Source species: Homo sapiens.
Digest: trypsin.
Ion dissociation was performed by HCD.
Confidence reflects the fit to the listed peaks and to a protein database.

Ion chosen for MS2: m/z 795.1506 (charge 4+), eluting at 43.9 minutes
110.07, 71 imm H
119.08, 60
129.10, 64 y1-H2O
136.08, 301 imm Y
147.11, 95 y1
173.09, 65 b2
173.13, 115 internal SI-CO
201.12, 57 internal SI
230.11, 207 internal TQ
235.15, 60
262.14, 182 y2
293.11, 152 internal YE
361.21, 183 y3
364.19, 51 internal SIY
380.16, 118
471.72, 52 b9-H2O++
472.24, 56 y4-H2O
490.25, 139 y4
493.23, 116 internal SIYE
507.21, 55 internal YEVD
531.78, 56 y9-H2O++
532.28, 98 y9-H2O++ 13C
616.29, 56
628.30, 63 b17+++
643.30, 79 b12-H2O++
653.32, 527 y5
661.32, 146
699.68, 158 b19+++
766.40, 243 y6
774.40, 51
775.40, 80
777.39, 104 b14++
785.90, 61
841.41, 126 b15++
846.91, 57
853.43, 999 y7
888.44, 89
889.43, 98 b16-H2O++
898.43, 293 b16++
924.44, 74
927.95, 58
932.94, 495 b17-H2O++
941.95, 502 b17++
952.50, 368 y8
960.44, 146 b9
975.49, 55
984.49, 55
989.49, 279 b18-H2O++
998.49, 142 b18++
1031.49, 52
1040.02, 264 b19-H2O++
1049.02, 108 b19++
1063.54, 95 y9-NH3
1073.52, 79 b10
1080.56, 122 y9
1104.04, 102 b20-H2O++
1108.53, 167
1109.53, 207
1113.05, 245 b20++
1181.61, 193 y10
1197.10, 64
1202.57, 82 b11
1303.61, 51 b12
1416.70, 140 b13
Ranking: {"ATTEDRNTALETLHQNSITQVSIYEVDK picked at isotope +1": "high, 90%"}
PTMs: none
Matched intensity: 84%
From protein: Actin-related protein 2/3 complex subunit 1A (ARPC1A, Q92747)
Location: 310-337